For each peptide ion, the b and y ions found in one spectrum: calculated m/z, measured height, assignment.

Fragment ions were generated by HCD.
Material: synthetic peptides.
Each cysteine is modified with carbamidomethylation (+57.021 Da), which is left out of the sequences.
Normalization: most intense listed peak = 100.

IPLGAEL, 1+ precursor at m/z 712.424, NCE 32
132.102 / 2.0 "y1"
211.144 / 64.0 "b2"
261.145 / 4.0 "y2"
324.228 / 18.0 "b3"
381.250 / 23.0 "b4"
389.203 / 5.0 "y4"
452.287 / 22.0 "b5"
502.287 / 5.0 "y5"
581.329 / 38.0 "b6"
599.340 / 100.0 "y6"

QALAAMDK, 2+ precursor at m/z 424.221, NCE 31
147.113 / 42.0 "y1"
200.103 / 11.0 "b2"
262.140 / 71.0 "y2"
268.131 / 1.0 "y5^2+"
313.187 / 5.0 "b3"
324.673 / 3.0 "y6^2+"
393.180 / 45.0 "y3"
464.217 / 71.0 "y4"
535.254 / 100.0 "y5"
648.339 / 41.0 "y6"
701.329 / 3.0 "b7"
719.376 / 10.0 "y7"

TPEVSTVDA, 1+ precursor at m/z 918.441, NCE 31
199.108 / 23.0 "b2"
328.150 / 100.0 "b3"
427.219 / 64.0 "b4"
514.251 / 24.0 "b5"
615.298 / 11.0 "b6"
714.367 / 11.0 "b7"
829.394 / 9.0 "b8"

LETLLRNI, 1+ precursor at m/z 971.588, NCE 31
243.134 / 5.0 "b2"
246.145 / 3.0 "y2"
344.182 / 12.0 "b3"
402.246 / 3.0 "y3"
457.266 / 10.0 "b4"
570.350 / 5.0 "b5"
628.414 / 3.0 "y5"
726.451 / 15.0 "b6"
729.462 / 25.0 "y6"
840.494 / 9.0 "b7"
858.504 / 100.0 "y7"

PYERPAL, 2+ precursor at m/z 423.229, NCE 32
132.102 / 4.0 "y1"
261.123 / 3.0 "b2"
300.192 / 10.0 "y3"
357.682 / 1.0 "b6^2+"
456.293 / 8.0 "y4"
546.267 / 2.0 "b4"
585.336 / 42.0 "y5"
714.357 / 2.0 "b6"
748.399 / 100.0 "y6"

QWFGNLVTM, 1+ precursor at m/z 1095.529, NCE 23
315.145 / 5.9 "b2"
462.214 / 10.3 "b3"
519.235 / 2.9 "b4"
633.278 / 13.2 "b5"
634.323 / 7.4 "y6"
746.362 / 41.2 "b6"
781.391 / 26.5 "y7"
845.430 / 100.0 "b7"
946.478 / 27.9 "b8"

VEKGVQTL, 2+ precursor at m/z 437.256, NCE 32
132.102 / 100.0 "y1"
229.118 / 71.2 "b2"
233.150 / 76.3 "y2"
257.155 / 8.5 "b5^2+"
321.184 / 3.4 "b6^2+"
357.213 / 6.8 "b3"
361.208 / 6.8 "y3"
371.708 / 5.1 "b7^2+"
414.235 / 27.1 "b4"
513.303 / 25.4 "b5"
517.298 / 13.6 "y5"
641.362 / 22.0 "b6"
645.393 / 69.5 "y6"
742.409 / 11.9 "b7"
774.436 / 33.9 "y7"

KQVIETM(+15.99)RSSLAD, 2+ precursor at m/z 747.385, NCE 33
205.082 / 11.1 "y2"
257.161 / 72.3 "b2"
356.229 / 100.0 "b3"
469.313 / 27.8 "b4"
588.806 / 33.3 "b10^2+"
645.348 / 22.2 "b11^2+"
648.331 / 27.8 "y6"
680.866 / 44.4 "b12^2+"
683.338 / 44.4 "y12^2+"
896.414 / 44.4 "y8"
1025.457 / 55.6 "y9"
1138.541 / 83.4 "y10"
1237.609 / 66.7 "y11"
1365.668 / 27.8 "y12"